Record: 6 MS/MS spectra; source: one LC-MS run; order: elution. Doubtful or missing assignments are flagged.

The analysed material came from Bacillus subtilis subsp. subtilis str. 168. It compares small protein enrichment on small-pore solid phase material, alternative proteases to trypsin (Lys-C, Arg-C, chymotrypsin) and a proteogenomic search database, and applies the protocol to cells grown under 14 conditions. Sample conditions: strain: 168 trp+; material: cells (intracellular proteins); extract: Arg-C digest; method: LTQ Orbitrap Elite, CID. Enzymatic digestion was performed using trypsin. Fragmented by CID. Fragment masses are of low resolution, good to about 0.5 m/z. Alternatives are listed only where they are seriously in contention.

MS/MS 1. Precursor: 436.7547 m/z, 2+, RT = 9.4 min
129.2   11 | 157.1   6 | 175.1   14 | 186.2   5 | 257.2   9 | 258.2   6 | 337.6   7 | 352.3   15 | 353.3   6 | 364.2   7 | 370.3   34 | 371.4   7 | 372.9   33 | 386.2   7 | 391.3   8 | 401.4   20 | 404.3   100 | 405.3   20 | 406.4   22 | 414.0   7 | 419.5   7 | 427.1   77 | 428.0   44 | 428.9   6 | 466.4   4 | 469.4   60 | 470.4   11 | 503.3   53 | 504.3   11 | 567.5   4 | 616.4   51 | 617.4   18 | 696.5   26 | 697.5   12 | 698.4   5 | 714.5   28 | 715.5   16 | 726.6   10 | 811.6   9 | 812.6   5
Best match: AGKLVPC[Carbamidomethyl]K, probable
Peak assignments:
404.3 → y3
469.4 → b5
503.3 → y4
616.4 → y5
370.3 → b4
372.9 → y6^2+
401.4 → y7^2+
405.3 → y3 M+1
617.4 → y5 M+1
352.3 → b4-H2O
470.4 → b5 M+1
129.2 → b2
504.3 → y4 M+1
257.2 → b3
371.4 → b4 M+1
386.2 → y3-H2O

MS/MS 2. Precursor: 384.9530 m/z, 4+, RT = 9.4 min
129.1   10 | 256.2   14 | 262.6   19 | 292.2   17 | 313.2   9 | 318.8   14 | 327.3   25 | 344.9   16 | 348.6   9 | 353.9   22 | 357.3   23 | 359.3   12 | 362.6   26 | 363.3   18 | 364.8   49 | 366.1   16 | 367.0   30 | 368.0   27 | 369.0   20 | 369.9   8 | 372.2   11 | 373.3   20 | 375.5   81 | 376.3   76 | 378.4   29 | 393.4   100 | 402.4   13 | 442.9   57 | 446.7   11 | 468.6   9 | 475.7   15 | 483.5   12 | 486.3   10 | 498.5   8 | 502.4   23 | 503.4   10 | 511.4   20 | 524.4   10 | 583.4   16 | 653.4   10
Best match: AQHNDSVGPTKGGIR, probable
Peak assignments:
393.4 → y8^2+
442.9 → y9^2+
364.8 → y7^2+
327.3 → b6^2+ or y3-H2O
402.4 → y4
653.4 → b6
486.3 → y10^2+

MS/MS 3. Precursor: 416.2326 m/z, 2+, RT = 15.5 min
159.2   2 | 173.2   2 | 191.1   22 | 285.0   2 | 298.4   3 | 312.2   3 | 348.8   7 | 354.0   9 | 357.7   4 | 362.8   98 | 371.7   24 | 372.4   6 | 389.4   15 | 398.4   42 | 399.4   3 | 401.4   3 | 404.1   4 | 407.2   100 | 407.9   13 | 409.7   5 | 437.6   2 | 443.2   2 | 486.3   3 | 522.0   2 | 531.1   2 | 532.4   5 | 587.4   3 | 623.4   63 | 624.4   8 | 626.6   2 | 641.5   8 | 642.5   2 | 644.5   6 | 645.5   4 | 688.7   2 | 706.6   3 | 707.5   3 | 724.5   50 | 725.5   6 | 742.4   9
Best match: ADKKTPTA, outside chance
Peak assignments:
407.2 → precursor-H2O^2+
623.4 → b6-H2O
724.5 → b7-H2O
371.7 → b7^2+ or y7-H2O^2+
191.1 → y2
389.4 → y4
742.4 → b7
641.5 → b6
298.4 → b3-NH3
642.5 → b6 M+1
159.2 → a2

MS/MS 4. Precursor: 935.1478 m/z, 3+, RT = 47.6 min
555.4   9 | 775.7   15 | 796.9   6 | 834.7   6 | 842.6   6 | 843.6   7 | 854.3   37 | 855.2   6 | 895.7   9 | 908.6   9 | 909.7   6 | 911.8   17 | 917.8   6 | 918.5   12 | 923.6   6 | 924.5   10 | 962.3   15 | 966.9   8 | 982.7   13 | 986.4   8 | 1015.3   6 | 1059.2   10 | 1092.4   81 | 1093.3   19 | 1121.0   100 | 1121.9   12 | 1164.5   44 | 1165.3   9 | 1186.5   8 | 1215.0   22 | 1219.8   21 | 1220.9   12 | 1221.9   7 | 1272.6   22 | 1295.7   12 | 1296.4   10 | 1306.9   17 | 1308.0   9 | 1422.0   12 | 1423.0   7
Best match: no reliable match

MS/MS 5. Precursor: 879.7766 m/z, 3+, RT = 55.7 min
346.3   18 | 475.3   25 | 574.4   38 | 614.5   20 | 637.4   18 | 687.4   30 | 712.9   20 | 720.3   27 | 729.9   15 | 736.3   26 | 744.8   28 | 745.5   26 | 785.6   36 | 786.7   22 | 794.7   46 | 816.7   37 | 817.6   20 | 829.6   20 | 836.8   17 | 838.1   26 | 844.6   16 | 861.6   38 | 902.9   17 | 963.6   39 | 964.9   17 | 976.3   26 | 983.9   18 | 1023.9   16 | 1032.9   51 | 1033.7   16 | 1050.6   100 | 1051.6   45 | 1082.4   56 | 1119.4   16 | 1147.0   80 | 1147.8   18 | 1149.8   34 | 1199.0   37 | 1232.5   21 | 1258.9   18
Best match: unassigned

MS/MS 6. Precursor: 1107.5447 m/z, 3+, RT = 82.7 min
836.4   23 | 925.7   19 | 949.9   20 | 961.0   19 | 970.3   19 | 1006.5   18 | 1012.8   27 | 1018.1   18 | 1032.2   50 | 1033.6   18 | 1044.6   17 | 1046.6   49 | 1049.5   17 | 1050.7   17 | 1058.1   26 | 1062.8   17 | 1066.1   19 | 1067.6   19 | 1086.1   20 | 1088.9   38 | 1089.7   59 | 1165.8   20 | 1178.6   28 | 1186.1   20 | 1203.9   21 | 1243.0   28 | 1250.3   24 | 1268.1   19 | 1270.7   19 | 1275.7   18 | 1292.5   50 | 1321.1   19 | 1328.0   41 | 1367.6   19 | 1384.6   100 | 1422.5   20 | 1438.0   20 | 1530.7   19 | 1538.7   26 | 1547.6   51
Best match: NIPTSKSEKVMVQLDEVDQNDLVAIYENE, probable
Peak assignments:
1384.6 → b25^2+
1547.6 → y27^2+
1032.2 → y27^3+
1292.5 → b23^2+
1328.0 → b24^2+
1243.0 → b22^2+
836.4 → b15^2+
1422.5 → y12
949.9 → b17^2+
1186.1 → b21^2+
1530.7 → b27^2+
1067.6 → b10-NH3